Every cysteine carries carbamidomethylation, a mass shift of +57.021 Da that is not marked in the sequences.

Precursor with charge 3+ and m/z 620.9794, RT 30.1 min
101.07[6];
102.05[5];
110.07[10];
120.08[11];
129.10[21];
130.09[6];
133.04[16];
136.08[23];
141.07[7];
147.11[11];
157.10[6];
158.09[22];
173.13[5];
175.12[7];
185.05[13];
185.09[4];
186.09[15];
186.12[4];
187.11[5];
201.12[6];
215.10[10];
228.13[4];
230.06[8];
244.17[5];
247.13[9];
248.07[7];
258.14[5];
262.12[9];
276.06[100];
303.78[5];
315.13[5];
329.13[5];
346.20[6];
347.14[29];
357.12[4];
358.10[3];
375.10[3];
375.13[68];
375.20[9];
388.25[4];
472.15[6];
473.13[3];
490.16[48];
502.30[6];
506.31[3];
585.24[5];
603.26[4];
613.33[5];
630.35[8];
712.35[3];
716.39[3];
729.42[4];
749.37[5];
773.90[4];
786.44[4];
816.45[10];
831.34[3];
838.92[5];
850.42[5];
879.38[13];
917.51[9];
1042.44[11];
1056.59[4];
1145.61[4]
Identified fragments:
- y1, 147.11
- y3, 388.25
- y4, 502.30
- y5, 630.35
- y6, 729.42
- y7, 816.45
- y8, 917.51
- y10, 1145.61
- y13(2+), 716.39
- y14(2+), 773.90
- b2, 186.09
- b3, 315.13
- b8, 831.34
- y1-18, 129.10
- y1-17, 130.09
- y2-17, 258.14
- y5-17, 613.33
- a2, 158.09
- imm Q, 101.07
- imm E, 102.05
Ranked matches:
  NAEDTGKDLTSVQNLQK [almost certain, 99%]
Molecular formula: C76H129N23O31; Theoretical neutral mass: 1859.9225 Da; Cleavages seen: 12 of 16; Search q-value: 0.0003; Neutral mass: 1859.916 Da; Peptide ends: one end was not made by the enzyme; Residues whose order the peaks leave open: N1-A2, T5-K7, L15-Q16

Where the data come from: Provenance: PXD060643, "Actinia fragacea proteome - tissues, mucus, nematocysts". organism=Actinia fragacea. SDT lysis with sonication (tissues homogenised), FASP with trypsin digestion, C18 desalting; nano-LC-MS/MS on PepMap C18 column, Q Exactive HF, positive mode, data-dependent top-15 acquisition. Sample details: extract: SDT buffer protein extract, trypsin digest. Proteins were proteolysed with trypsin. The peptide ions were fragmented by HCD; the mass spectrometer was Q Exactive HF.